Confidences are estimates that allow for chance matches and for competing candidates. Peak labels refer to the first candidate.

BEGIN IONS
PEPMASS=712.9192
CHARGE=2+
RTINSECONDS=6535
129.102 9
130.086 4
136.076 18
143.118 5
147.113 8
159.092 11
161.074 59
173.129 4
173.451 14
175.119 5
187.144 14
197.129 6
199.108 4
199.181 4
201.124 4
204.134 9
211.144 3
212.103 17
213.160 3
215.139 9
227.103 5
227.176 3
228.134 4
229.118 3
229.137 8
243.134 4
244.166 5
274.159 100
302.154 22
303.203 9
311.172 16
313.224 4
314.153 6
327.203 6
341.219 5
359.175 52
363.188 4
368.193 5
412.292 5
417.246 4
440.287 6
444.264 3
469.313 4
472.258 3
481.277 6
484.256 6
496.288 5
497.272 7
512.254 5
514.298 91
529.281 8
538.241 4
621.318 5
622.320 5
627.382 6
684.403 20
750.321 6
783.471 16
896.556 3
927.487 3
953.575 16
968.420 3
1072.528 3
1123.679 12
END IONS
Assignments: y1-18 = 129.102; y1-17 = 130.086; y1 = 147.113; a1 = 161.074; y2 = 204.134; int(LP) = 211.144; int(PN) = 212.103; int(IV) = 213.160; int(GIG) = 228.134; a2 = 274.159; b2 = 302.154; y3 = 303.203; int(PNV) = 311.172; int(GIVG) = 327.203; int(IGIG) = 341.219; b3 = 359.175; int(PNVG) = 368.193; y4 = 417.246; a4 = 444.264; b4 = 472.258; y5-17 = 497.272; y5 = 514.298; b5 = 529.281; y6 = 627.382; y7 = 684.403; y8 = 783.471; y9 = 896.556; y10 = 953.575; y12 = 1123.679
Peptide call: (cam)-MIGIGIVGLPNVGK 0.70
Measured neutral mass: 1423.824 Da

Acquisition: Sample: Fusobacterium nucleatum subsp. nucleatum ATCC 23726. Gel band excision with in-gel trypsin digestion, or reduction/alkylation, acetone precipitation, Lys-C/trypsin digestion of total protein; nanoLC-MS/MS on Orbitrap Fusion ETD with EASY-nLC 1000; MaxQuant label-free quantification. The sample: strain: ATCC 23726; material: cells; genome: NZ_CP028109.1. The proteins were cleaved with trypsin. MS/MS on Orbitrap Fusion, fragmentation by HCD.